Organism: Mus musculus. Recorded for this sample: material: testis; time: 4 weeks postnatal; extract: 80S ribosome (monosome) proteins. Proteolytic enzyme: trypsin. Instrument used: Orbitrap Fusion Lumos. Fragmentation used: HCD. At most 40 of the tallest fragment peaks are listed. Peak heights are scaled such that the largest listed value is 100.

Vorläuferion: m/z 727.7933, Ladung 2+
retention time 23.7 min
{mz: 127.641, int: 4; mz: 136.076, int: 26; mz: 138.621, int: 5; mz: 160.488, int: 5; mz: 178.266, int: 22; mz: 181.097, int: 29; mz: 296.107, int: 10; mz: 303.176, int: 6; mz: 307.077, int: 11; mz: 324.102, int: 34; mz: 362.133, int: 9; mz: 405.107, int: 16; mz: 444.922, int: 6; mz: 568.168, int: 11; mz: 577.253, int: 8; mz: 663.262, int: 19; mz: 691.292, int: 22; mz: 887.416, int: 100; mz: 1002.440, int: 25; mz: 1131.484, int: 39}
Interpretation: YC[Carbamidomethyl]EDPVNC[Carbamidomethyl]NQR (very high, 99%)
Molecular formula: C57H87N19O22S2 | Monoisotopic mass: 1453.5714 Da | Precursor mass error: +0.4 ppm | Order not shown by the fragments: Y1-C2, P5-V6, C8-N9, Q10-R11
Fragment assignments: 887.42 y7, 1131.48 y9, 324.10 b2, 136.08 imm(Y), 1002.44 y8, 691.29 y5, 405.11 int. C[Carbamidomethyl]ED, 568.17 b4, 296.11 a2, 577.25 y4, 303.18 y2